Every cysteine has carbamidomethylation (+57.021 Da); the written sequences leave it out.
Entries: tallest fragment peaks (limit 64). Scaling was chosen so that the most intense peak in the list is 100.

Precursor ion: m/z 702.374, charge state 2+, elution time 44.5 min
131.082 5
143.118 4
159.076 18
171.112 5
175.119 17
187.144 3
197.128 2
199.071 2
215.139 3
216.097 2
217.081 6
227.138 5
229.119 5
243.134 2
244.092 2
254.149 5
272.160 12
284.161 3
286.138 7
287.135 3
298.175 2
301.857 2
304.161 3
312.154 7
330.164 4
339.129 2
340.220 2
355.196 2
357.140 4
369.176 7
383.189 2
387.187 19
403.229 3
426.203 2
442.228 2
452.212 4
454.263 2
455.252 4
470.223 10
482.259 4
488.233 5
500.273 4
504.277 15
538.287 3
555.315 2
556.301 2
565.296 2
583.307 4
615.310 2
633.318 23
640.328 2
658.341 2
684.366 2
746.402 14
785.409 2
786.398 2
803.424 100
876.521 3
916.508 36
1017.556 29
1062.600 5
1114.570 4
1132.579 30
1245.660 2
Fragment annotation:
131.082,a2
143.118,GL-CO internal
159.076,b2
171.112,GL internal
175.119,y1
187.144,TL-CO internal
197.128,TL-H2O internal
199.071,DT-H2O internal
215.139,TL internal
217.081,DT internal
229.119,LD internal
243.134,IE internal
254.149,b3-H2O
272.160,b3
286.138,GLD internal
287.135,y2-NH3
304.161,y2
312.154,LDT-H2O internal
330.164,LDT internal
369.176,b4-H2O
387.187,b4
403.229,y3
470.223,b5-H2O
488.233,b5
500.273,y9-H2O++
504.277,y4
583.307,b6-H2O
615.310,y5-H2O
633.318,y5
640.328,b7-H2O
658.341,b7
746.402,y6
785.409,y7-H2O
786.398,y7-NH3
803.424,y7
916.508,y8
1017.556,y9
1114.570,y10-H2O
1132.579,y10
1245.660,y11
Putative peptide: TGLDTLGIETVER, 99%
Chemical formula: C59H102N16O23; Monoisotopic mass: 1402.7304 Da; Order taken from the database: T1-G2

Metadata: Proteolysis was carried out with trypsin. Spectra were acquired by HCD fragmentation; the instrument was Q Exactive.